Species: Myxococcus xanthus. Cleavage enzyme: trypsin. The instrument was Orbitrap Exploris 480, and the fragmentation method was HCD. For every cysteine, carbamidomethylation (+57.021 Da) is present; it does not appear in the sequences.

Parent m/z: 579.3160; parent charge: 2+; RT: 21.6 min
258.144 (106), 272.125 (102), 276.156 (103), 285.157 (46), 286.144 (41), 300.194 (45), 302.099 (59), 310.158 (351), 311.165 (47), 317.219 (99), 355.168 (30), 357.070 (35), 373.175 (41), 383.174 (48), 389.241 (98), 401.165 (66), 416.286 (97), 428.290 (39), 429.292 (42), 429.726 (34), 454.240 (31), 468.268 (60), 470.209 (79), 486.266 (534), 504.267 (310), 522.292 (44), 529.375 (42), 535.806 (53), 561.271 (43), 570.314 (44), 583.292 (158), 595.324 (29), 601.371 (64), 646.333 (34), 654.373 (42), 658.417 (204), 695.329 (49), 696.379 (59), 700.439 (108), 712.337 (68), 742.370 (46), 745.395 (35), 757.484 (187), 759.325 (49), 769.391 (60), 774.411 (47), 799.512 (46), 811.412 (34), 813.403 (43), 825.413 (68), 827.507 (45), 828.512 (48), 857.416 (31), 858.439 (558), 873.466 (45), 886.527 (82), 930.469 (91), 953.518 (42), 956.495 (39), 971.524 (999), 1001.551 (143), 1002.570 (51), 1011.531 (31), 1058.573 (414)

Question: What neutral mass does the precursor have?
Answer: Taking the proton mass 1.00728 off the m/z and then multiplying by 2 gives 1156.617 Da.

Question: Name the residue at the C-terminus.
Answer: The residue is lysine (K).

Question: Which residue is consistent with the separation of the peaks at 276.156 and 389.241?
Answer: Spacing 113.085 -> leucine or isoleucine (L/I), residue mass 113.084.

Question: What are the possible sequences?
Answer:
1. SVLK(+226.08)DIEK [0.90]

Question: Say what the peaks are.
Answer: 258.144 is y2-H2O, 276.156 is y2, 300.194 is b3, 389.241 is y3, 429.726 is y5++, 468.268 is internal-LK(+226.08), 470.209 is internal-K(+226.08)D, 486.266 is y6++, 504.267 is y4, 535.806 is y7++, 570.314 is prec-H2O++, 583.292 is internal-LK(+226.08)D, 654.373 is b4, 696.379 is internal-LK(+226.08)DI, 712.337 is internal-K(+226.08)DIE, 769.391 is b5, 858.439 is y5, 953.518 is y6-H2O, 971.524 is y6, 1011.531 is b7

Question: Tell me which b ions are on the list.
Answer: b3, b4, b5 and b7.